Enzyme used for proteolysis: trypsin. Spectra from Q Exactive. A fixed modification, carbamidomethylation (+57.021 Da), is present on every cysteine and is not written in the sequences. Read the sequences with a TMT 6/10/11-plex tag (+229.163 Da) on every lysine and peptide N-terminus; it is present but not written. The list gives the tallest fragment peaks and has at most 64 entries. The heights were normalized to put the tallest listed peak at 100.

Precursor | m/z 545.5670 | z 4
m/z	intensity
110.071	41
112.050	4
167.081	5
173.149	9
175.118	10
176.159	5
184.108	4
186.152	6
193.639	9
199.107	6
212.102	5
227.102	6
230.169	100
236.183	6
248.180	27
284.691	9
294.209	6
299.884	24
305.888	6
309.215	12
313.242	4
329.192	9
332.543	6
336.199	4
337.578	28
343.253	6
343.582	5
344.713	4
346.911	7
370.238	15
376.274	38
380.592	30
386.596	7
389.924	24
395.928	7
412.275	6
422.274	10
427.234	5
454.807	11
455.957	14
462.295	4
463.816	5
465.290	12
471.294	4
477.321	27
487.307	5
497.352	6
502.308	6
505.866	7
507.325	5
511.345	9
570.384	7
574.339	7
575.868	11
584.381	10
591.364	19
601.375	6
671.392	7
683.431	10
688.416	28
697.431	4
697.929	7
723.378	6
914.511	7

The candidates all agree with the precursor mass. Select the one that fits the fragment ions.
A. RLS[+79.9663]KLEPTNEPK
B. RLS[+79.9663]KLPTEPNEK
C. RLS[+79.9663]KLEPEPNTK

Answer: C
A count of matched b and y ions gives 3 for A, 2 for B and 7 for C.

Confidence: very strong, 99%
Assigned peaks: 193.64: b1++, 230.17: cleaved tag, 284.69: b3-H3PO4++, 336.20: y4-NH3++, 344.71: y4++, 376.27: y1, 477.32: y2, 574.34: y3-NH3, 584.38: b6-H3PO4++, 591.36: y3, 671.39: y4-NH3, 688.42: y4, 697.43: b8-H3PO4++, 697.93: b8-H3PO4++ isotope, 914.51: y6